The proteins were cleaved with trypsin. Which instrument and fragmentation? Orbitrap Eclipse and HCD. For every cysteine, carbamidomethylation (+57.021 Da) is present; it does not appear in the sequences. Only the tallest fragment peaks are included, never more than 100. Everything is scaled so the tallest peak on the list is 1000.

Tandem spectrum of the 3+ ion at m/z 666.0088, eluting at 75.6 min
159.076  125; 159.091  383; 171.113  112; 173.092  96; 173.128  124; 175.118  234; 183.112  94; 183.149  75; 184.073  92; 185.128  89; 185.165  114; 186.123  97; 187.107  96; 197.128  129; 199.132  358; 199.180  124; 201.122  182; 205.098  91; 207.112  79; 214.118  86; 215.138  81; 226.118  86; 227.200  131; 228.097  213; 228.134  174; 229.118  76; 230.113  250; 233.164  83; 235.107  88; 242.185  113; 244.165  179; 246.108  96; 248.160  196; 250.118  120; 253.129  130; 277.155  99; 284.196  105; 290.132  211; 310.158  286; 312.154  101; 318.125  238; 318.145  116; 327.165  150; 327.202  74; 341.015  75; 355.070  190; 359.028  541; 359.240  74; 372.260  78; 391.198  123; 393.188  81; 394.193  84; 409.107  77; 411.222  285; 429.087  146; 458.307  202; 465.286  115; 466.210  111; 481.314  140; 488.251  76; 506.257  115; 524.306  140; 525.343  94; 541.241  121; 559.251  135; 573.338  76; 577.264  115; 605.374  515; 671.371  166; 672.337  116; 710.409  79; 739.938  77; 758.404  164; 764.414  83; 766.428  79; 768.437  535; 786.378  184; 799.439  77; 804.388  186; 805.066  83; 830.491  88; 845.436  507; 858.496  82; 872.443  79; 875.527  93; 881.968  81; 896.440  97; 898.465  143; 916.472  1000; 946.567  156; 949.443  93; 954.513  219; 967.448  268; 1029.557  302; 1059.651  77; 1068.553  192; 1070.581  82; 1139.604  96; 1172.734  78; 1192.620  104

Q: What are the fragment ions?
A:
y8+: 916.472
y7+: 845.436
y9+: 1029.557
y3+: 411.222
b9+: 967.448
b3-H2O+: 228.097
y2+: 248.160
b8+: 804.388
b8-H2O+: 786.378
y5+: 671.371
y6+: 758.404
b4-H2O+: 327.165
y8-H2O+: 898.465
y4+: 524.306
b6-H2O+: 559.251
b2+: 159.076
int(INY): 391.198
b7-H2O+: 672.337
b6+: 577.264
y10+: 1192.620
b3+: 246.108
b9-H2O+: 949.443
y3-NH3+: 394.193

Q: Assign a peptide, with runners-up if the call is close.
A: TGSVTMINYLASSFLYTK
Confidence in the match: very strong
Could also be: none found
Probably mixed in: MWITNGGVANWYFVLAR, charge 3, m/z 666.67; its peaks: y1+ 175.118, b2+ 318.125, y3+ 359.240, y4+ 458.307, y5+ 605.374, y6+ 768.437, y7+ 954.513, y8+ 1068.553